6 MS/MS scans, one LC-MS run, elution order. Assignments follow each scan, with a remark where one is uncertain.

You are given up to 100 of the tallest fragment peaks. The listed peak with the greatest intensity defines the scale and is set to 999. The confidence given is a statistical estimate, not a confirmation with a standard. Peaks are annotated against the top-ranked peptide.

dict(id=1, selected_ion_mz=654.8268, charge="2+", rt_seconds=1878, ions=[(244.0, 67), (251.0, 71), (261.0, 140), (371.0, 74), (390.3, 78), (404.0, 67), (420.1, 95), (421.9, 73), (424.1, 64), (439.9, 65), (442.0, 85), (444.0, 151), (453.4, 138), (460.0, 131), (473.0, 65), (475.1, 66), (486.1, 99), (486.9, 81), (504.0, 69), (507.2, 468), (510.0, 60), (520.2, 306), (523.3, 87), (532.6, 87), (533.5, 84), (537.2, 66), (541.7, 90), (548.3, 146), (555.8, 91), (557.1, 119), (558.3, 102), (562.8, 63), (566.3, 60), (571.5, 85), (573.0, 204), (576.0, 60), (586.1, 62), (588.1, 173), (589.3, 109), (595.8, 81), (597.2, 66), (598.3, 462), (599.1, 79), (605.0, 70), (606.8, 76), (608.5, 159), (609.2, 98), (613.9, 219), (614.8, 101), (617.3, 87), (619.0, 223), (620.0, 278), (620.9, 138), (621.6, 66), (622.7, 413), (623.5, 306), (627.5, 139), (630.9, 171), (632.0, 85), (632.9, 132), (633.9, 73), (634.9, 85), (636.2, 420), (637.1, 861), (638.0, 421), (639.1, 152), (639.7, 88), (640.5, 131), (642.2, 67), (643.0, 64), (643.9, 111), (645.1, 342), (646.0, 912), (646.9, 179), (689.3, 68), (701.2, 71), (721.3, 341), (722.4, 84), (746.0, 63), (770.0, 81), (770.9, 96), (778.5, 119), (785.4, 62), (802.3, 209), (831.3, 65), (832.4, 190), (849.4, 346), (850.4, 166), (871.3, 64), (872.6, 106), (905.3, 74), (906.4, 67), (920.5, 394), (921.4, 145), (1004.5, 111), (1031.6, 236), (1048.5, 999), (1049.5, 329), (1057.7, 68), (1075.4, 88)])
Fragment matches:
261.0 b2
420.1 y4
460.0 b4
507.2 y5
588.1 b5
598.3 y11²⁺
646.0 parent-H2O²⁺
689.3 b6
721.3 y7
722.4 y7 13C
785.4 b7-NH3
802.3 b7
831.3 y8-H2O
832.4 y8-NH3
849.4 y8
850.4 y8 13C
871.3 b8-H2O
920.5 y9
921.4 y9 13C
1004.5 b9
1048.5 y10
1049.5 y10 13C
1075.4 b10
Top candidate: IM(+15.99)QAQTLSDASK (0.99)

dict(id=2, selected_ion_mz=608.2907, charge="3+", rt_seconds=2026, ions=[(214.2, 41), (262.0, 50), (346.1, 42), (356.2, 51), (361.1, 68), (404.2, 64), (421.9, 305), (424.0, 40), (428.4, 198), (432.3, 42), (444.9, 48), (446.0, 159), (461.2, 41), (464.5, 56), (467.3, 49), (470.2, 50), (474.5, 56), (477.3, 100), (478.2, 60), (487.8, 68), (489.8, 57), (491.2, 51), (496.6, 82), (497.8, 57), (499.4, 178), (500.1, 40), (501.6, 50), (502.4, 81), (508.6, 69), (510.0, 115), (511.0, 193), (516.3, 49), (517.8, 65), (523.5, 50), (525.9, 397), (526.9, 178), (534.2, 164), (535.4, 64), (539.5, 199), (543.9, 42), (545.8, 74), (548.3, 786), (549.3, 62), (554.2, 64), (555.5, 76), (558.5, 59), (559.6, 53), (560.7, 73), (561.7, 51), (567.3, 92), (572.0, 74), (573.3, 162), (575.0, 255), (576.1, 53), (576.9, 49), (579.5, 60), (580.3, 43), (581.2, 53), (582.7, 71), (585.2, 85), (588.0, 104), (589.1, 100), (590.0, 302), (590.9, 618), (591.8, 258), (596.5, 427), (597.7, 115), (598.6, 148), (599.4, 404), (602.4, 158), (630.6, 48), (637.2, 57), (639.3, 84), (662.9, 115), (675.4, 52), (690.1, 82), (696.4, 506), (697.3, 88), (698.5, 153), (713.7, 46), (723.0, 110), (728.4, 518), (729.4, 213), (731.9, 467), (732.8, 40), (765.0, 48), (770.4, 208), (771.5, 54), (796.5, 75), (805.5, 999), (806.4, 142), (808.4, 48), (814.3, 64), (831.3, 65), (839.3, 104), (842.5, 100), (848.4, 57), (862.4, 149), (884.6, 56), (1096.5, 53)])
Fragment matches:
214.2 b2
361.1 b3
432.3 b4
496.6 y12²⁺
499.4 b9-H2O²⁺
575.0 y13²⁺
602.4 parent-H2O³⁺
637.2 y7
639.3 y14²⁺
675.4 b6
696.4 y15²⁺
723.0 y16-H2O²⁺
731.9 y16²⁺
805.5 y17²⁺
808.4 y10
831.3 b7
862.4 y18²⁺
Top candidate: VNFANERPSGGGGGGGFSR (0.99)

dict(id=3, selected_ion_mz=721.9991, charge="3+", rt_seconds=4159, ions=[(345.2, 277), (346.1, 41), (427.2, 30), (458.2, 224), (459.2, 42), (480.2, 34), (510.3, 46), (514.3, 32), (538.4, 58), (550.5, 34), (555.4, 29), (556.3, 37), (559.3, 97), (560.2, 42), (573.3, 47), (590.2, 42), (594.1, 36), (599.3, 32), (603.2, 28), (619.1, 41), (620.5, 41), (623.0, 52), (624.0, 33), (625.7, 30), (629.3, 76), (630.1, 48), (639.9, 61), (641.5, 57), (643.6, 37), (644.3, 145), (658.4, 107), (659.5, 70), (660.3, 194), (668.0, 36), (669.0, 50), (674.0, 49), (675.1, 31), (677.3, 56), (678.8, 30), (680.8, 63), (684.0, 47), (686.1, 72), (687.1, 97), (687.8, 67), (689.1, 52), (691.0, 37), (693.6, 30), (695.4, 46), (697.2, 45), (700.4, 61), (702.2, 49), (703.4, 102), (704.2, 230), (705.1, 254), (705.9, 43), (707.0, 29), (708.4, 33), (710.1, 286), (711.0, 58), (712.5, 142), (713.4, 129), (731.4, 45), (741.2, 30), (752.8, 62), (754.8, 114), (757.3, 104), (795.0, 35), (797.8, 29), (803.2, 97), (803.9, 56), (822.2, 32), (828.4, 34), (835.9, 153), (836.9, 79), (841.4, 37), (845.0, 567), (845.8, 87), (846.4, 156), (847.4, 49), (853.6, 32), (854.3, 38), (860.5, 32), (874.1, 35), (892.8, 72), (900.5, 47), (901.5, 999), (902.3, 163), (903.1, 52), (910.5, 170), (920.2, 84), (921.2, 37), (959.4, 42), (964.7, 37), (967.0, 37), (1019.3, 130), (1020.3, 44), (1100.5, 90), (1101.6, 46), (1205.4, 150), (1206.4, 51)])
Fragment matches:
345.2 y3
458.2 y4
459.2 y4 13C
559.3 y5
560.2 y5 13C
594.1 b5
660.3 y6
704.2 y13²⁺
731.4 y7
757.3 b6
803.2 b14²⁺
828.4 y8-H2O
845.0 b15-H2O²⁺
846.4 y8
847.4 y8 13C
901.5 b16-H2O²⁺
910.5 b16²⁺
920.2 b7
921.2 b7 13C
959.4 y9
1019.3 b8
1020.3 b8 13C
1205.4 b10
1206.4 b10 13C
Top candidate: AMM(+15.99)DEYYVGEIDATTIPTK (0.55); else AM(+15.99)MDEYYVGEIDATTIPTK (0.40)
These differ only in where the modification sits.

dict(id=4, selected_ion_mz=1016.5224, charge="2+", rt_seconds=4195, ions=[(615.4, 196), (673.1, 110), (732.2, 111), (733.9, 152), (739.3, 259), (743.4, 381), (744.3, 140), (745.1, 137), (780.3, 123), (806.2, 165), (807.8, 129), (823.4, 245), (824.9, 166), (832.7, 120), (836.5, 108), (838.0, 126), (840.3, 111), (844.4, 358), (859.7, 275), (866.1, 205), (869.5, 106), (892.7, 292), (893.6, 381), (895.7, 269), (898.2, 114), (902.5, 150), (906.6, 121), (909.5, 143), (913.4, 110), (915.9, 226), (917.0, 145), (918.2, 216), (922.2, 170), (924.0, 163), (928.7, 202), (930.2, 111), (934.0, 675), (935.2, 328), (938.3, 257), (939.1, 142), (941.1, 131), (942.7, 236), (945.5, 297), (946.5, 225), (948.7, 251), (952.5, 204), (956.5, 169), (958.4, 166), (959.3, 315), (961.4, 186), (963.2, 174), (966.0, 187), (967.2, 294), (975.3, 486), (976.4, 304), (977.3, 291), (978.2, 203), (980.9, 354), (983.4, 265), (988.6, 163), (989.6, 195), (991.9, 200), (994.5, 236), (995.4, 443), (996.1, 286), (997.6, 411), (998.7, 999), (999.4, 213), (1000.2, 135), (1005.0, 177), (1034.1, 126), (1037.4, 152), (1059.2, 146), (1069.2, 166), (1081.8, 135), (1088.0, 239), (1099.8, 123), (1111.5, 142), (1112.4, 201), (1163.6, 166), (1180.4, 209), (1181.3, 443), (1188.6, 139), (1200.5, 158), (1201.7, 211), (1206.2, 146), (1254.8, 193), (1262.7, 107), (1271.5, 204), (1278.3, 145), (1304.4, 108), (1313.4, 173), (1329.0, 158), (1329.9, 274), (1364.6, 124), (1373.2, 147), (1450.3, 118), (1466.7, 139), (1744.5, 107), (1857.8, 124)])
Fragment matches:
615.4 y5
743.4 y7
744.3 y7 13C
844.4 y8
869.5 b8
945.5 y9
946.5 y9 13C
956.5 b9
1163.6 y11
1188.6 b11
1271.5 b12-H2O
1857.8 b18
Top candidate: IVILDEADSMTTGAQQALR (0.90)

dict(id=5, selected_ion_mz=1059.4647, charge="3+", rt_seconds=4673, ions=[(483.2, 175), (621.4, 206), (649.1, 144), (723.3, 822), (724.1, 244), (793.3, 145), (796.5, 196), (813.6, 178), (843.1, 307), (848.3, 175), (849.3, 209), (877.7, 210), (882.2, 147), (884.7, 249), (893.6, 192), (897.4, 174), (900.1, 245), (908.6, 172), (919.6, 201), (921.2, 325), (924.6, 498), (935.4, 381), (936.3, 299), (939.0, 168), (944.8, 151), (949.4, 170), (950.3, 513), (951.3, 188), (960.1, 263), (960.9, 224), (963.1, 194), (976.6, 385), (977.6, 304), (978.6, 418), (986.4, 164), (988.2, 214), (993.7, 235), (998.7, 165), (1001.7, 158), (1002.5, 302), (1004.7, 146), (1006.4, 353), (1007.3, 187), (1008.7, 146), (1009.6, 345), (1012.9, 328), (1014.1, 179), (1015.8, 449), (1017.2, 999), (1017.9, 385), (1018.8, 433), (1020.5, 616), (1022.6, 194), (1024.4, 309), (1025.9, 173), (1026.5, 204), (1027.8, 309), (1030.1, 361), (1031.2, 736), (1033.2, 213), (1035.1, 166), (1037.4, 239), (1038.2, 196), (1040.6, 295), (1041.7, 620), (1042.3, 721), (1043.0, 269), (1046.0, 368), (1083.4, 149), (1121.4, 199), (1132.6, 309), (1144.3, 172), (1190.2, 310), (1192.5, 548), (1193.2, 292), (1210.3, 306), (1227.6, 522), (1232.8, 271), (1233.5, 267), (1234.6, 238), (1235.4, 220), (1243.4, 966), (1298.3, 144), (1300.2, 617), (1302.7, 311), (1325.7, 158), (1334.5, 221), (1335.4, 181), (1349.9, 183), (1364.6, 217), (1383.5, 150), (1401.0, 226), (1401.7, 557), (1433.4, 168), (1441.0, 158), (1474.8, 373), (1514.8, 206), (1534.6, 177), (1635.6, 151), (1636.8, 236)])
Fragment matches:
723.3 y6
724.1 y6 13C
793.3 b7
935.4 y8
976.6 y17²⁺
1006.4 y9
1007.3 y9 13C
1015.8 y27³⁺
1017.2 b18²⁺
1025.9 y18²⁺
1037.4 b9-H2O
1038.2 b9-H2O 13C
1121.4 b20²⁺
1192.5 y21²⁺
1227.6 b22²⁺
1243.4 y22²⁺
1300.2 y23²⁺
1325.7 b24²⁺
1401.0 y25²⁺
1474.8 y26²⁺
Top candidate: MPFSDNTFDAVYAIEATC(+57.02)HAPDPVGC(+57.02)YK (0.90)

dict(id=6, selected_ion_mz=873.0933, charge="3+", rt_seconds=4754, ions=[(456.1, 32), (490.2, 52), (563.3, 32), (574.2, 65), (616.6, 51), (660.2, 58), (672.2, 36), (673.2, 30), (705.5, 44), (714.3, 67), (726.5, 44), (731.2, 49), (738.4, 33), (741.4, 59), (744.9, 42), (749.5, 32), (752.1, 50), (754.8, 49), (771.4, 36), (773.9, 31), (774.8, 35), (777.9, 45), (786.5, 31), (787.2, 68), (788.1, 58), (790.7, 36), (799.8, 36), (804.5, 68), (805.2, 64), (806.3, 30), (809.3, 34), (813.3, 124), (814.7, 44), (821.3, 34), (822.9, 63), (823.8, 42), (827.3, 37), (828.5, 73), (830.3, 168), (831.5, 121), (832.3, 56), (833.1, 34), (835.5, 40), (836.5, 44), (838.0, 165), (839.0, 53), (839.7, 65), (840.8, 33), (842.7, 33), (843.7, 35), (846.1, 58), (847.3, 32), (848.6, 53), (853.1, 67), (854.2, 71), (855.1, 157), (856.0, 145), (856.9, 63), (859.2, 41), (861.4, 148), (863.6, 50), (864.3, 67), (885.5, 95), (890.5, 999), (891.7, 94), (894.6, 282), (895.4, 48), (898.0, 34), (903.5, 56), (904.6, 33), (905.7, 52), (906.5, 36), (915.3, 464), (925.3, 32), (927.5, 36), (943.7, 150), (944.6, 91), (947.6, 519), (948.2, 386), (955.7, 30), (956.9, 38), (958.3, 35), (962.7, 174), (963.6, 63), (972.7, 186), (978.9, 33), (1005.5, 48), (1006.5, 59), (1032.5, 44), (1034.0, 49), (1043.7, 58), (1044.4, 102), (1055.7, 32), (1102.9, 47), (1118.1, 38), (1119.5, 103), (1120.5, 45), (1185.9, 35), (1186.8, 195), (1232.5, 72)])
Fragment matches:
490.2 y4
731.2 b7
813.3 b8-NH3
830.3 b8
838.0 y16²⁺
885.5 y17-H2O²⁺ or y8-H2O
894.6 y17²⁺
903.5 y8
904.6 y8 13C
915.3 b18²⁺
943.7 y18²⁺ or b9
1032.5 y9
1044.4 b10
1119.5 y10
1120.5 y10 13C
1232.5 y11
Top candidate: ANLDDMAVLTGGQVISEDQGLDLDK (0.99)

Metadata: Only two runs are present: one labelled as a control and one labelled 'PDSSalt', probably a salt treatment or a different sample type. Proteins were proteolysed with trypsin. Ion dissociation was performed by CID. Fragment masses are of low resolution, good to about 0.5 m/z.